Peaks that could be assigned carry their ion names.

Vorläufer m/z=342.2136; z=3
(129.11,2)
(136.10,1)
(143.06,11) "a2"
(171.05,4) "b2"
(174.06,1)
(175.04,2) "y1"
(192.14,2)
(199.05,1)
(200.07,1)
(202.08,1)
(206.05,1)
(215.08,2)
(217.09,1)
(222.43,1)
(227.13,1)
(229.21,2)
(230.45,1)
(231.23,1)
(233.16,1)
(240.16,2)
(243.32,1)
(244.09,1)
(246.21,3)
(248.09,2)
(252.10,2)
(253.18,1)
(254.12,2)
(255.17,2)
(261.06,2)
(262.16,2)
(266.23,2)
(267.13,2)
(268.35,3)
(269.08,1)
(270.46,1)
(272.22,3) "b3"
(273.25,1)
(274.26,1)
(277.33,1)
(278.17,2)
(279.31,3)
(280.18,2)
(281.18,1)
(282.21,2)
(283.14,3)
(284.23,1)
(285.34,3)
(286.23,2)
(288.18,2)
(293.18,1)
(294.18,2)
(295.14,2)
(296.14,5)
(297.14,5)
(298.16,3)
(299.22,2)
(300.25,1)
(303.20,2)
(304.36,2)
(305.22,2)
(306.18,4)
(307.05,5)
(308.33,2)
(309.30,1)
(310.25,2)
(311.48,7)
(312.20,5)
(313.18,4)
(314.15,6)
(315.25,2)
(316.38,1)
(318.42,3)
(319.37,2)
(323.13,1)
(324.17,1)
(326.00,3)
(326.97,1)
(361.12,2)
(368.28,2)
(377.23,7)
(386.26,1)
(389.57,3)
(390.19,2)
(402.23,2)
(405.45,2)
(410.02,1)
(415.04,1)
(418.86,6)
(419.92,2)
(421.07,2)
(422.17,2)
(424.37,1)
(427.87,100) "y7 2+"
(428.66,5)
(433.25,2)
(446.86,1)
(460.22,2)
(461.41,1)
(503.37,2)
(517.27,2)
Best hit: GITLHTVKR
Conf.: 95%
Next best: none
Molecular formula: C45H81N15O12 | Calculated mass: 1023.6189 Da | Explained intensity: 37% | Backbone bonds with an ion: 3 of 8 | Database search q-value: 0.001 | Protein: Aminotransferase class IV (TCDM_04704, V5B0F3) | Location: 353-361 | Precursor neutral mass: 1023.619 Da | Order taken from the database: G1-I2, L4-K8

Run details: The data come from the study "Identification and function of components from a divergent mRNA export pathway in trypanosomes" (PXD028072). Source organism: Trypanosoma cruzi Dm28c. Recorded for this sample: strain: Dm28c; genotype: wild type. The protease here was trypsin. Spectra were acquired on LTQ Orbitrap XL ETD. Fragments were measured at unit resolution, so match them within 0.5 m/z.